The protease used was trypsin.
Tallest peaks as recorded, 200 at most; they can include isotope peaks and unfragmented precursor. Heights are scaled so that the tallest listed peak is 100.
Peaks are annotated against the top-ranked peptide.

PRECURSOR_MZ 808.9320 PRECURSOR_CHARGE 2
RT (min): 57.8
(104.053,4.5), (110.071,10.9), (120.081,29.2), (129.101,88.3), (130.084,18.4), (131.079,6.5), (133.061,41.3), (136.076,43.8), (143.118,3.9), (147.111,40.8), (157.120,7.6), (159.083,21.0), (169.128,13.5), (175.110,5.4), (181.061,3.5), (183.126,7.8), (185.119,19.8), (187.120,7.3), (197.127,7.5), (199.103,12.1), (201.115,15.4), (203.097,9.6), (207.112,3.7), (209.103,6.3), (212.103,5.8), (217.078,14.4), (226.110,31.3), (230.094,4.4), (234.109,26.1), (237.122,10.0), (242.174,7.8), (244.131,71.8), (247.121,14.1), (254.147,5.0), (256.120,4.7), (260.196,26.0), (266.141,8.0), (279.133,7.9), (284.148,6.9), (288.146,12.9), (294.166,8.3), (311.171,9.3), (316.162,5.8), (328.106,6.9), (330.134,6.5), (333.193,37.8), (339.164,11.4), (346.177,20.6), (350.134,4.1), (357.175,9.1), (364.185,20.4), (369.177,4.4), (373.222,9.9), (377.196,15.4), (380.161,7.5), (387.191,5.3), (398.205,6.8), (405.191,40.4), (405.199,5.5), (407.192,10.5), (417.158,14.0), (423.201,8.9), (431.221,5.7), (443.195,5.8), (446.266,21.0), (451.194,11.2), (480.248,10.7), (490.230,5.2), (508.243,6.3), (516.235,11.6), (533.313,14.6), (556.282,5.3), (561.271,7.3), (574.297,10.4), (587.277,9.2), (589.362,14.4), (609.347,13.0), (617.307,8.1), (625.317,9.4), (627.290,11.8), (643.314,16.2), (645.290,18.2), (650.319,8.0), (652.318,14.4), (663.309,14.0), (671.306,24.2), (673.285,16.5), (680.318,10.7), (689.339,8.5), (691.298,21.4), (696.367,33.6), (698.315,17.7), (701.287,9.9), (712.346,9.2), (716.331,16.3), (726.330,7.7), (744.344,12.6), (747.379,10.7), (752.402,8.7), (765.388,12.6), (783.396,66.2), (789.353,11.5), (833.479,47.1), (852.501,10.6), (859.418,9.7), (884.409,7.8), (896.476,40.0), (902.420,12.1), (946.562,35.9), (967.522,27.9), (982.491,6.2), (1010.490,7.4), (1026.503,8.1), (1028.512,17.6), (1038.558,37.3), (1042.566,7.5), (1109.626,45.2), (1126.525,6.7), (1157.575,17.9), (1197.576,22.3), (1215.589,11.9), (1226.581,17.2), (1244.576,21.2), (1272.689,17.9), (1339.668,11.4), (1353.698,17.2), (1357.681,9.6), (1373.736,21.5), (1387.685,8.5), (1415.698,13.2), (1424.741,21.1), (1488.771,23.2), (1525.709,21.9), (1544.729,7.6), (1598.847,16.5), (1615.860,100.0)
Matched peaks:
y1	147.111
y2	260.196
y5	589.362
y7	833.479
y8	946.562
y9	1109.626
y10	1272.689
y11	1373.736
y12	1488.771
b2	244.131
b4	508.243
b5	671.306
b8	1028.512
b9	1157.575
b10	1244.576
b11	1357.681
y1-H2O	129.101
y1-NH3	130.084
b4-H2O	490.230
b8-H2O	1010.490
b10-H2O	1226.581
b11-H2O	1339.668
a4	480.248
Imm-M	104.053
Imm-Y	136.076
Top candidate: KDTYYILMESLIK (99%)
Modifications: none | Monoisotopic mass: 1615.8531 Da | Error: -2.3 ppm | Explained intensity: 29% | Bonds covered: 11 of 12 | Order taken from the database: L7-M8